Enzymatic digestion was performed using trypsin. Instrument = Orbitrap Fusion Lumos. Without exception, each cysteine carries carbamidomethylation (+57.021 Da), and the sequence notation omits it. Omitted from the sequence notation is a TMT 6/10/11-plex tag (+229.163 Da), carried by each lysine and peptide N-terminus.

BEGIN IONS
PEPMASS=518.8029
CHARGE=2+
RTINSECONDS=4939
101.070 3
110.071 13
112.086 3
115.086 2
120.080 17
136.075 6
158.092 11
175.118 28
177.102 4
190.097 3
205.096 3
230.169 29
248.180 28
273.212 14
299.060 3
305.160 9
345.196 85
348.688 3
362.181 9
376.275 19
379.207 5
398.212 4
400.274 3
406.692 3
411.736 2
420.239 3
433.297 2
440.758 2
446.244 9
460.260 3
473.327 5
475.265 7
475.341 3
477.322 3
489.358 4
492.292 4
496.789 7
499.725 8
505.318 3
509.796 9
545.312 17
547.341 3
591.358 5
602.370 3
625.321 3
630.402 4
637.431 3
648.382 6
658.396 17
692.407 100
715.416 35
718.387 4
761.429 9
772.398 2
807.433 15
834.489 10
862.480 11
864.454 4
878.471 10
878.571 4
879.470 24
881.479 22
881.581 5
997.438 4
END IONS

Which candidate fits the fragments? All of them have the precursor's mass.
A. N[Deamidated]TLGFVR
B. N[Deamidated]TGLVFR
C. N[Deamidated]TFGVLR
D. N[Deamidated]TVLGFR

Option D, N[Deamidated]TVLGFR. Per candidate, the matched b and y ions number 6 for A, 7 for B, 6 for C and 11 for D.

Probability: 99%
Matched peaks: 112.086 imm. R-17; 120.080 imm. F; 158.092 y1-17; 175.118 y1; 177.102 GF-28 internal; 205.096 GF internal; 230.169 intact tag; 305.160 y2-17; 345.196 b1; 362.181 y3-17; 379.207 y3; 446.244 b2; 475.265 y4-17; 492.292 y4; 509.796 p-18^2; 545.312 b3; 591.358 y5; 630.402 a4; 658.396 b4; 692.407 y6; 715.416 b5; 834.489 a6; 862.480 b6